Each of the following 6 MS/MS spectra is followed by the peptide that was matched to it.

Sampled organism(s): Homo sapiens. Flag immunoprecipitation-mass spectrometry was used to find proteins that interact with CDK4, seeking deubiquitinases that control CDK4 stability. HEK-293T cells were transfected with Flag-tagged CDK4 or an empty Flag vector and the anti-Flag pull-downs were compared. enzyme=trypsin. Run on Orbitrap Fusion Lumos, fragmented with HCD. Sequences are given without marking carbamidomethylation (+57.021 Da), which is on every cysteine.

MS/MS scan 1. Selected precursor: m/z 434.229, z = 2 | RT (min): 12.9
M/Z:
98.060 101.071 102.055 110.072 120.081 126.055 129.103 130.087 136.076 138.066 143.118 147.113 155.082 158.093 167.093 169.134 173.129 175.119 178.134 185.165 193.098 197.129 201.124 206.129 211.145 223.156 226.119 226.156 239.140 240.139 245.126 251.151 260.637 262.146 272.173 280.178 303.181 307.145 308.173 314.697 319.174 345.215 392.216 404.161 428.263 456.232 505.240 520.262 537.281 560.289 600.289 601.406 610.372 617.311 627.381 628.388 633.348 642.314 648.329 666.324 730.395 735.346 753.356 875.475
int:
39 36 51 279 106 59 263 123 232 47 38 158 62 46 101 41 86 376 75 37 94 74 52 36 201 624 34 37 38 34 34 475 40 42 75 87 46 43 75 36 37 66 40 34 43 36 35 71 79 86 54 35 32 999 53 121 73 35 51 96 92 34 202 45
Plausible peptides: {"HLPVMDR": "95%"}
Interpreted peaks: 175.119 = y1, 520.262 = y4, 617.311 = y5, 730.395 = y6, 251.151 = b2, 158.093 = y1-NH3, 404.161 = y3-NH3, 600.289 = y5-NH3, 223.156 = a2, 169.134 = internal PV-CO, 197.129 = internal PV, 211.145 = internal LP, 110.072 = H immonium

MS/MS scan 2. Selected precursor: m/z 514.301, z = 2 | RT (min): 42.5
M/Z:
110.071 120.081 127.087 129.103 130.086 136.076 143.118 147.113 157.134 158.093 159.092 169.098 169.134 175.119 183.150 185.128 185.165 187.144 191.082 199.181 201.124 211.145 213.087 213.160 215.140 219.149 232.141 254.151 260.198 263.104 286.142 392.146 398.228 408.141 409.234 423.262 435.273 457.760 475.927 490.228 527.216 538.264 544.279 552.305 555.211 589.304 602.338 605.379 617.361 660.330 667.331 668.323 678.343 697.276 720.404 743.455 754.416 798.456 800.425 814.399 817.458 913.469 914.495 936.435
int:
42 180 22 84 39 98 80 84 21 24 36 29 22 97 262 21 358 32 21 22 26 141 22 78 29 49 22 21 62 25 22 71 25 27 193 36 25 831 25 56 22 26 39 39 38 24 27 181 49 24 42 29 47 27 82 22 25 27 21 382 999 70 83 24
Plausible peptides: {"LPPDGLFLR": "99%"}
Interpreted peaks: 175.119 = y1, 435.273 = y3, 605.379 = y5, 720.404 = y6, 817.458 = y7, 409.234 = y7²⁺, 457.760 = y8²⁺, 211.145 = b2, 158.093 = y1-NH3, 800.425 = y7-NH3, 183.150 = a2, 213.087 = internal PD, 286.142 = internal DGL, 120.081 = F immonium

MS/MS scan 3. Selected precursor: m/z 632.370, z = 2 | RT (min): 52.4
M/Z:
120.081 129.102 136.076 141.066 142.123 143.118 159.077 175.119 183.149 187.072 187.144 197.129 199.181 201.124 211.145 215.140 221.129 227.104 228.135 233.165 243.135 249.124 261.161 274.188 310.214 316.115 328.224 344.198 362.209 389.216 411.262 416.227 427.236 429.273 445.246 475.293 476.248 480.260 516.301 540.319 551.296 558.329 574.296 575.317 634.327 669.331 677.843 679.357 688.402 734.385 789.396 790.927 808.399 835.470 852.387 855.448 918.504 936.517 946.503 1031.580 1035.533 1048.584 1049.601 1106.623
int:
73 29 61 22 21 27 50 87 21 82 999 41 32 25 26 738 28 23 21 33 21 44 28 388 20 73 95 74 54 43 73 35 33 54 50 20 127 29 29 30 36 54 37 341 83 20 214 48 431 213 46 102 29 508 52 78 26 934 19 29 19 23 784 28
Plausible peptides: {"TIITFIVSDVR": "99%"}
Interpreted peaks: 175.119 = y1, 274.188 = y2, 389.216 = y3, 476.248 = y4, 575.317 = y5, 688.402 = y6, 835.470 = y7, 936.517 = y8, 1049.601 = y9, 215.140 = b2, 328.224 = b3, 429.273 = b4, 918.504 = y8-H2O, 516.301 = y9-H2O²⁺, 197.129 = b2-H2O, 310.214 = b3-H2O, 411.262 = b4-H2O, 558.329 = b5-H2O, 187.144 = a2, 221.129 = internal TF-CO, 233.165 = internal FI-CO, 249.124 = internal TF, 261.161 = internal FI, 344.198 = internal ITF-H2O, 362.209 = internal ITF, 475.293 = internal IITF, 120.081 = F immonium

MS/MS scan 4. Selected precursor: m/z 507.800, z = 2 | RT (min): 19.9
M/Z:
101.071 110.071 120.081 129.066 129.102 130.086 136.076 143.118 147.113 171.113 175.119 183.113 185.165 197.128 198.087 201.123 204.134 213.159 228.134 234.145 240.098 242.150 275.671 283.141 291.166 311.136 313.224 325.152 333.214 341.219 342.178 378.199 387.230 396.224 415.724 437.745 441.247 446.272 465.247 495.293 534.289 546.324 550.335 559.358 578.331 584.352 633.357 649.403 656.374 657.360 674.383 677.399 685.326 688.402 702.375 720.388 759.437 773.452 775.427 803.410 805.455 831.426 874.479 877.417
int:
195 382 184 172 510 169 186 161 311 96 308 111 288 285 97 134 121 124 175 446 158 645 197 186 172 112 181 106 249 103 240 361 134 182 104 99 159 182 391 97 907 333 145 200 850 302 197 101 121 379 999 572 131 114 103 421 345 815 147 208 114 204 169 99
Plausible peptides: {"AGLVQNVVSK": "99%"}
Interpreted peaks: 147.113 = y1, 234.145 = y2, 333.214 = y3, 546.324 = y5, 674.383 = y6, 773.452 = y7, 387.230 = y7²⁺, 129.066 = b2, 242.150 = b3, 341.219 = b4, 129.102 = y1-H2O, 130.086 = y1-NH3, 656.374 = y6-H2O, 657.360 = y6-NH3, 101.071 = a2, 313.224 = a4, 342.178 = internal VQN, 441.247 = internal VQNV

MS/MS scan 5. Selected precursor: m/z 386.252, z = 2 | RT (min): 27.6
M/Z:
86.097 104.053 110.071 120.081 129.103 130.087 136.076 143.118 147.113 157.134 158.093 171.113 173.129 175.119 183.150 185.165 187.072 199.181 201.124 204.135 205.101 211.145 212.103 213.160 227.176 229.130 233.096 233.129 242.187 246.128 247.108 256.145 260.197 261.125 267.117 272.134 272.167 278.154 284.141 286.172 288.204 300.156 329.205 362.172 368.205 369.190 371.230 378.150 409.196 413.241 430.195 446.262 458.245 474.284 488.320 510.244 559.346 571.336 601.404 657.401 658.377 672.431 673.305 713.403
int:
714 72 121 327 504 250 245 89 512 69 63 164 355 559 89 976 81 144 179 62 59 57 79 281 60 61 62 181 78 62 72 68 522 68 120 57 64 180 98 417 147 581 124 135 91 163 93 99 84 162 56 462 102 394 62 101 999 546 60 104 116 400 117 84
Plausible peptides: {"VLLGELK": "95%"}
Interpreted peaks: 147.113 = y1, 260.197 = y2, 446.262 = y4, 559.346 = y5, 672.431 = y6, 213.160 = b2, 129.103 = y1-H2O, 130.087 = y1-NH3, 242.187 = y2-H2O, 371.230 = y3-H2O, 185.165 = a2, 300.156 = internal LGE, 413.241 = internal LLGE, 86.097 = L/I immonium

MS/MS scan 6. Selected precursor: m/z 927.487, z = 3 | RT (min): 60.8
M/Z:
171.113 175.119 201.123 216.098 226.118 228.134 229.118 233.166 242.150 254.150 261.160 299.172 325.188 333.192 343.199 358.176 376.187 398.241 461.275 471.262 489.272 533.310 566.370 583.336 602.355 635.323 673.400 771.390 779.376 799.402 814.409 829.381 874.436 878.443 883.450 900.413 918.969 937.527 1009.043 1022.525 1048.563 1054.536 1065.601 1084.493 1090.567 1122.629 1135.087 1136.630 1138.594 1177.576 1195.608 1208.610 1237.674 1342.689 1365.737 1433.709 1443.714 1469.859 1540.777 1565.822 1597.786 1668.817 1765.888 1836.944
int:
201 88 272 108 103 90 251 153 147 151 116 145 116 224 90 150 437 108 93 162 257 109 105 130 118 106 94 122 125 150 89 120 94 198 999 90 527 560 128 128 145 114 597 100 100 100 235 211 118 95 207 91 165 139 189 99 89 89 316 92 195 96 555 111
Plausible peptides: {"EVFLLAASIAPAGPTFEEPGTVHIWK": "90%"}
Interpreted peaks: 333.192 = y2, 583.336 = y4, 937.527 = y8, 1195.608 = y10, 1342.689 = y11, 1443.714 = y12, 1540.777 = y13, 1597.786 = y14, 799.402 = y14²⁺, 1668.817 = y15, 1765.888 = y16, 883.450 = y16²⁺, 1836.944 = y17, 918.969 = y17²⁺, 1054.536 = y20²⁺, 229.118 = b2, 376.187 = b3, 489.272 = b4, 602.355 = b5, 673.400 = b6, 1048.563 = y9-H2O, 874.436 = y16-H2O²⁺, 358.176 = b3-H2O, 471.262 = b4-H2O, 201.123 = a2, 461.275 = a4, 226.118 = internal PAG, 233.166 = internal FL-CO, 261.160 = internal FL, 343.199 = internal LAAS